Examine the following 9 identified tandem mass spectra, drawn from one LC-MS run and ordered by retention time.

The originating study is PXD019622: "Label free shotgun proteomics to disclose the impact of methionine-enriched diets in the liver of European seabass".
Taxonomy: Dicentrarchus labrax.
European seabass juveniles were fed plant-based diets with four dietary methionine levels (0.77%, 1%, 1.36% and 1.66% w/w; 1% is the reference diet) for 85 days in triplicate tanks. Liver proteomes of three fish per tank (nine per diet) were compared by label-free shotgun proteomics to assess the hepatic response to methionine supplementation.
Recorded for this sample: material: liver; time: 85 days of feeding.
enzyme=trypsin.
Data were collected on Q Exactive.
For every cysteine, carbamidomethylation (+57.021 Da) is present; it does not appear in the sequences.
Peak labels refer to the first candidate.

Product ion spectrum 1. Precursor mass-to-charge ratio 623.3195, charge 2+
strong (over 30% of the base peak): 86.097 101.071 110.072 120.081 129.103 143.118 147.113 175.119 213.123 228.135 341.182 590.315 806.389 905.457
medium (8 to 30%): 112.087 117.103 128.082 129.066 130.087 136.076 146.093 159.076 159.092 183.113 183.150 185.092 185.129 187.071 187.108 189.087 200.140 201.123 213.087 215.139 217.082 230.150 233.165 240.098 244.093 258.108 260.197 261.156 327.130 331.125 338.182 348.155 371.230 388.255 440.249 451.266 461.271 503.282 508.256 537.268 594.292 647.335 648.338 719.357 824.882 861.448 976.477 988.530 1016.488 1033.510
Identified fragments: 86.097: L/I immonium, 806.389: y7, 213.123: b2, 129.103: y1-H2O, 905.457: y8, 101.071: Q immonium, 147.113: y1, 341.182: b3, 590.315: y5, 130.087: y1-NH3, 719.357: y6, 440.249: b4, 503.282: y4, 508.256: y9-H2O²⁺, 1033.510: y9, 1016.488: y9-NH3, 388.255: y3, 331.125: int. SDQ, 260.197: y2, 371.230: y3-NH3, 185.129: a2
Interpretation: [+42.0106]-AVQVSESDQIK [99%]
Mods: acetylation on the N-terminus
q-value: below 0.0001
Source protein: Mitochondrial import inner membrane translocase subunit (timm9, A0A8P4KFK5)
Stretches of unproven order: A1-V2

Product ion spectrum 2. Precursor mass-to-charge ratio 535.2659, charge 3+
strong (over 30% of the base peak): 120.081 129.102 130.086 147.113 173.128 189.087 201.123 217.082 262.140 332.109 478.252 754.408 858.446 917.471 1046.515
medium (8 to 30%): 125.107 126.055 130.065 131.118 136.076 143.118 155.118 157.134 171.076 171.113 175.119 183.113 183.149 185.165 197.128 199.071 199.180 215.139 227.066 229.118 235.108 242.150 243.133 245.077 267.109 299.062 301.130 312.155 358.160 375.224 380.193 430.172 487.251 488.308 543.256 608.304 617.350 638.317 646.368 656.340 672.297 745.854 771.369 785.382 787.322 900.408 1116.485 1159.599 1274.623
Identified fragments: 332.109: int. SED, 173.128: a2, 201.123: b2, 917.471: y7, 147.113: y1, 129.102: y1-H2O, 262.140: y2, 754.408: y6, 130.086: y1-NH3, 1046.515: y8, 136.076: Y immonium, 617.350: y5, 488.308: y4, 375.224: y3, 430.172: int. EYH, 543.256: int. LEYH, 745.854: y12²⁺, 183.113: b2-H2O, 358.160: int. EDL, 1274.623: y10, 380.193: int. HEL, 1116.485: b9, 1159.599: y9, 312.155: b3-H2O
Interpretation: LSEDLEYHELLDK [99%]
Mods: none
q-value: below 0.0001
Source protein: Oxysterol-binding protein (LOC127379171, A0A8C4ECZ2)
Stretches of unproven order: none

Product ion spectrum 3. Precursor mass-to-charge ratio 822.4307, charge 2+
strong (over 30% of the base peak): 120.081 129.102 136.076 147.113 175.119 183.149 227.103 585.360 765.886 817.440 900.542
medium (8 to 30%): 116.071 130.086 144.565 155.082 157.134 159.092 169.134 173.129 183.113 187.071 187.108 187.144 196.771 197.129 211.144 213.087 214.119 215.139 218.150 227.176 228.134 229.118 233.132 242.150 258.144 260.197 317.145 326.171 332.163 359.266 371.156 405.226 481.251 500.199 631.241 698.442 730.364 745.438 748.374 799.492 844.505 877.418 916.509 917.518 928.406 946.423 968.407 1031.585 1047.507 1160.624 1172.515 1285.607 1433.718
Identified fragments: 585.360: y5, 765.886: y14²⁺, 129.102: y1-H2O, 147.113: y1, 900.542: y8, 183.149: a2, 326.171: int. PEV, 211.144: b2, 1160.624: y10, 928.406: b9-H2O, 1031.585: y9, 946.423: b9, 799.492: y7, 130.086: y1-NH3, 698.442: y6, 371.156: int. PGSE, 1433.718: y13, 260.197: y2, 359.266: y3, 500.199: int. PGSEE, 1285.607: b12, 631.241: int. PGSEEM
Interpretation: LPGSEEMTTLPEVLK [99%]
Mods: none
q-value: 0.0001
Source protein: Vitellogenin domain-containing protein (apobb.1, A0A8C4GX89)
Stretches of unproven order: G3-E5, P11-E12

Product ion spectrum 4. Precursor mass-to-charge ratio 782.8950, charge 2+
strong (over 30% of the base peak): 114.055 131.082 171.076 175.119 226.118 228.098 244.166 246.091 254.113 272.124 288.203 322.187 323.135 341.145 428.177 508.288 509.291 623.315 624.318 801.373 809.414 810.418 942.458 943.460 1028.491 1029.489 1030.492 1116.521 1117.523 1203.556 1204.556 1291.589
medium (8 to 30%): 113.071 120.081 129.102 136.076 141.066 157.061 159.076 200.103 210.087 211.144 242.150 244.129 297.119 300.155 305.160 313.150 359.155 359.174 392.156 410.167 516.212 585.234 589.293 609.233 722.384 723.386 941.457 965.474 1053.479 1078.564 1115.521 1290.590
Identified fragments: 246.091: b2, 244.166: y2, 359.174: b3, 136.076: Y immonium, 965.474: y8, 129.102: y1-H2O, 1078.564: y9
Interpretation: MNLQIAYNMEIPK [90%]
Mods: none
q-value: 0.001
Source protein: Vitellogenin domain-containing protein (apobb.1, A0A8C4GX89)
Stretches of unproven order: M1-N2, A6-I11, P12-K13

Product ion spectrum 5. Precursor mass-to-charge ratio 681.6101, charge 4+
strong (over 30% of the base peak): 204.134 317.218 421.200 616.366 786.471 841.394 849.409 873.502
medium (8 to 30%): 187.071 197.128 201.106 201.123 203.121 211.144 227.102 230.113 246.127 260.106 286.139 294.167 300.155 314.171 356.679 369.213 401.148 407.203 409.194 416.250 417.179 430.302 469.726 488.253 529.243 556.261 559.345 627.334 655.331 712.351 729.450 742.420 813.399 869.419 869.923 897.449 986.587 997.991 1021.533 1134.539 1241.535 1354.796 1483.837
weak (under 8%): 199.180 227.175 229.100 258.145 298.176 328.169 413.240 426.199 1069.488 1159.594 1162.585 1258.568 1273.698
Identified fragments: 841.394: b7, 616.366: y6, 873.502: y9, 786.471: y8, 421.200: b7²⁺, 204.134: y2, 317.218: y3, 655.331: b5, 712.351: b6, 300.155: int. IGE, 813.399: a7, 469.726: b8²⁺, 1241.535: b11, 430.302: y4, 401.148: int. PMGD, 986.587: y10, 529.243: int. PMGDK, 869.923: b16²⁺ M+1, 1354.796: y14, 729.450: y7, 201.123: int. VT, 187.071: int. GE, 556.261: b4, 201.106: int. PM-CO, 356.679: b6²⁺, 286.139: int. VGE, 869.419: b16²⁺, 627.334: a5, 409.194: b3, 197.128: int. PV, 369.213: int. PVTA, 294.167: b2, 227.102: int. EP, 997.991: b19²⁺, 559.345: y5, 298.176: int. PVT, 227.175: int. IL, 413.240: int. IGEI, 328.169: b5²⁺, 229.100: int. PM, 199.180: int. IL-CO, 1069.488: b9, 258.145: int. LSG
Interpretation: HRDFVGEPMGDKPVTALSGIGEILGK [99%]
Mods: none
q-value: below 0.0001
Source protein: Barrier-to-autointegration factor-like protein (LOC127361246, A0A8P4GFV2)
Stretches of unproven order: H1-R2, G10-D11, P13-A16, G25-K26

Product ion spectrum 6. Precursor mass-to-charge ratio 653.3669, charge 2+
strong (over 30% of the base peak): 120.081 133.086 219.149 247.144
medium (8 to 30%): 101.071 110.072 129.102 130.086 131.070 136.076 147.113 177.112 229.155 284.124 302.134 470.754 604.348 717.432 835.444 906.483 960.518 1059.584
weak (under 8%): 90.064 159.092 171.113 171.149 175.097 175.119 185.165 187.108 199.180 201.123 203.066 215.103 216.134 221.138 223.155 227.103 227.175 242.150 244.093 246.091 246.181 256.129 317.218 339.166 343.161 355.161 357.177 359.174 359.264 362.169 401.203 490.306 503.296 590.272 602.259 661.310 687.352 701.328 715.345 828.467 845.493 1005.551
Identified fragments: 219.149: a2, 120.081: F immonium, 247.144: b2, 960.518: y8, 1059.584: y9, 147.113: y1, 129.102: y1-H2O, 229.155: y2-NH3, 130.086: y1-NH3, 717.432: y6, 604.348: y5, 101.071: Q immonium, 246.181: y2, 359.174: int. LNM, 845.493: y7, 244.093: int. DQ, 828.467: y7-NH3, 343.161: int. VDQ, 490.306: y4, 359.264: y3, 362.169: int. FVD, 187.108: int. VD-CO, 246.091: int. NM, 357.177: int. DQL, 215.103: int. VD, 242.150: int. QL
Interpretation: VFVDQLNMLVK [99%]
Mods: none
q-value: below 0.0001
Source protein: Mannose-6-phosphate isomerase (mpi, A0A8C4DFI7)
Stretches of unproven order: V1-F2

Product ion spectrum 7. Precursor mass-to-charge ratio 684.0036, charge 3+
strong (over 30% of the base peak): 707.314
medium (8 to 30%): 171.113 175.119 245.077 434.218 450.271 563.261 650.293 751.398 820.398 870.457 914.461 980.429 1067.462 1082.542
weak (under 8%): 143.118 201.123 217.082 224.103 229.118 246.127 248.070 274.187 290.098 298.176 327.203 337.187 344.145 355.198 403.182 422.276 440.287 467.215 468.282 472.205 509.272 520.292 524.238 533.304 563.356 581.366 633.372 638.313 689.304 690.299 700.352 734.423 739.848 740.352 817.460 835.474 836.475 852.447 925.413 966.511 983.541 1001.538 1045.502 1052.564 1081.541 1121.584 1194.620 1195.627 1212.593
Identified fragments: 707.314: y6, 820.398: y7, 870.457: b9, 650.293: y5, 175.119: y1, 980.429: y8, 434.218: y3, 171.113: b2, 563.261: y4, 1067.462: y9, 450.271: b5-H2O, 689.304: y6-H2O, 337.187: b4-H2O, 468.282: b5, 581.366: b6, 143.118: a2, 563.356: b6-H2O, 1052.564: b11-H2O, 983.541: b10, 201.123: int. SI, 403.182: int. LSSD, 229.118: int. DL, 852.447: b9-H2O, 440.287: a5, 217.082: int. SE, 274.187: y2, 290.098: int. SSD, 355.198: b4, 298.176: int. PSI, 248.070: int. SC, 1212.593: b12-H2O, 327.203: a4
Interpretation: IGPSILSSDLSCLGSECVR [99%]
Mods: only the fixed ones
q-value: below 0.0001
Source protein: Ribulose-phosphate 3-epimerase (rpe, A0A8C4P0E6)
Stretches of unproven order: I1-G2, P3-S4, S7-D9

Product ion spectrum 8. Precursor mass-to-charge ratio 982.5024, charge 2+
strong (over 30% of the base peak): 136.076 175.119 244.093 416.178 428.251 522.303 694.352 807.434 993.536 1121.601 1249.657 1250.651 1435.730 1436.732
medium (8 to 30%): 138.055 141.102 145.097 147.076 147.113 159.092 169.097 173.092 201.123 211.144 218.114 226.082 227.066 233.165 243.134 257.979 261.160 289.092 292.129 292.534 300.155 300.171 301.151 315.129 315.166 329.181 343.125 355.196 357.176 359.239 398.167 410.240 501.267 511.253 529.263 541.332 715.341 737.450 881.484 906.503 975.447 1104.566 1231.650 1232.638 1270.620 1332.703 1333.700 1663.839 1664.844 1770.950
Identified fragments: 428.251: int. QSVI, 1436.732: y12 M+1, 1435.730: y12, 416.178: b4, 993.536: y9, 694.352: y6, 807.434: y7, 1121.601: y10, 244.093: int. QD, 1249.657: y11, 1250.651: y11 M+1, 522.303: y4, 136.076: Y immonium, 175.119: y1, 315.166: int. QSV, 159.092: W immonium, 1104.566: y10-NH3, 906.503: y8, 1232.638: y11-NH3, 511.253: b5-H2O, 357.176: int. QDI, 1231.650: y11-H2O, 529.263: b5, 501.267: a5, 398.167: b4-H2O, 300.171: int. IW, 145.097: a2, 1664.844: y14 M+1, 173.092: b2, 315.129: int. AQD, 1663.839: y14, 715.341: b6, 359.239: y3, 301.151: b3
Interpretation: TAQDIWQQSVIGDYLAR [90%]
Mods: none
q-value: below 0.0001
Source protein: Upstream binding transcription factor (ubtf, A0A8P4KEN4)
Stretches of unproven order: T1-A2, G12-D13, L15-A16

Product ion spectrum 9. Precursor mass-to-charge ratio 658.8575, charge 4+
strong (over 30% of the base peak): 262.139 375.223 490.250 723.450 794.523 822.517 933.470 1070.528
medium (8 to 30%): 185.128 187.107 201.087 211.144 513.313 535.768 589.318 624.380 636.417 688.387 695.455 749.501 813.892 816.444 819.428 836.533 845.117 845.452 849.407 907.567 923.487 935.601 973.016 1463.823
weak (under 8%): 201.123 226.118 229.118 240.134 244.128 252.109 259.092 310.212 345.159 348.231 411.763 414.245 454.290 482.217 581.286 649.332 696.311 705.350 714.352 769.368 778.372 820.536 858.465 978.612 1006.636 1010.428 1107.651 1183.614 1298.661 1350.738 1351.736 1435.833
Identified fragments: 822.517: b8, 723.450: b7, 262.139: y2, 1070.528: y9, 933.470: y8, 794.523: a8, 375.223: y3, 490.250: y4, 589.318: y5, 935.601: b9, 187.107: b2, 845.452: y23³⁺ M+1, 695.455: a7, 849.407: y15²⁺, 688.387: y6, 813.892: y14²⁺, 535.768: y9²⁺, 845.117: y23³⁺, 819.428: y7, 185.128: int. LA, 211.144: int. PL, 513.313: b5, 973.016: b18²⁺, 201.087: int. AE, 240.134: b3-H2O, 252.109: int. HN, 411.763: b8²⁺, 778.372: y13²⁺, 201.123: int. DL-CO, 345.159: int. NMV, 769.368: y13-H2O²⁺, 229.118: int. DL, 414.245: int. SAVR, 1006.636: b10, 649.332: y11²⁺, 244.128: y2-H2O, 1183.614: y10, 259.092: int. EE, 310.212: int. PLV, 482.217: int. HNMV
Interpretation: VSAVRPLVLAAEENLHNMVVDLDK [99%]
Mods: none
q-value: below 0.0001
Source protein: MICOS complex subunit MIC60 (immt, A0A8C4DWH4)
Stretches of unproven order: A3-R5, P6-L7, D23-K24